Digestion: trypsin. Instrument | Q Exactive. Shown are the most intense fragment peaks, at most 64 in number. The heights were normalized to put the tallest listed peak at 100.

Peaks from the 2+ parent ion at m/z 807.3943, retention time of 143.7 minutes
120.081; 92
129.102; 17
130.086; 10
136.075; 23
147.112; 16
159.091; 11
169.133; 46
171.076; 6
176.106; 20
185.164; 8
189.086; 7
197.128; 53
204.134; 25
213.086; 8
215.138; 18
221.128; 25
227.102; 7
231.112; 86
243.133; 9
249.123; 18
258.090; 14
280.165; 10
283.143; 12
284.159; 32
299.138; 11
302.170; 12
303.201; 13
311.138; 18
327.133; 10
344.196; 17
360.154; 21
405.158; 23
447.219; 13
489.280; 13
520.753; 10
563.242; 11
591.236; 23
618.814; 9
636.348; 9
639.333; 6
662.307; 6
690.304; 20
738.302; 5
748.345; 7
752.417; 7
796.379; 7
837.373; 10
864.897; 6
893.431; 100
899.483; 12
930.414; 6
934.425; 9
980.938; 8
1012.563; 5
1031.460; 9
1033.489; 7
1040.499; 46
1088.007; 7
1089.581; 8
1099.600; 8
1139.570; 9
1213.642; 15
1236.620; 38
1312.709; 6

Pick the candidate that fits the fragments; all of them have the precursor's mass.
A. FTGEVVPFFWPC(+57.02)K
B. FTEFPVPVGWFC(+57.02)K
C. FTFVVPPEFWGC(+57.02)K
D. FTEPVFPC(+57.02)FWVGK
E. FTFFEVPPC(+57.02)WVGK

Answer: D
Tally of matched b and y ions: 2 for A, 7 for B, 2 for C, 14 for D and 5 for E.

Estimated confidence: 99%
Annotation: {"893.43": "y7", "120.08": "immonium F", "231.11": "b2-H2O", "197.13": "int. PV", "169.13": "int. PV-CO", "1040.50": "y8", "1236.62": "y10", "221.13": "a2", "204.13": "y2", "405.16": "int. FPC(+57.02)", "591.24": "int. PC(+57.02)FW", "360.15": "b3-H2O", "690.30": "int. PC(+57.02)FWV", "249.12": "b2", "129.10": "y1-H2O", "344.20": "int. PVF", "147.11": "y1", "258.09": "int. PC(+57.02)", "447.22": "y7++", "303.20": "y3", "489.28": "y4", "159.09": "immonium W", "520.75": "y8++", "130.09": "y1-NH3", "636.35": "y5", "1139.57": "y9", "618.81": "y10++", "796.38": "y6", "227.10": "int. EP", "748.35": "int. PVFPC(+57.02)F"}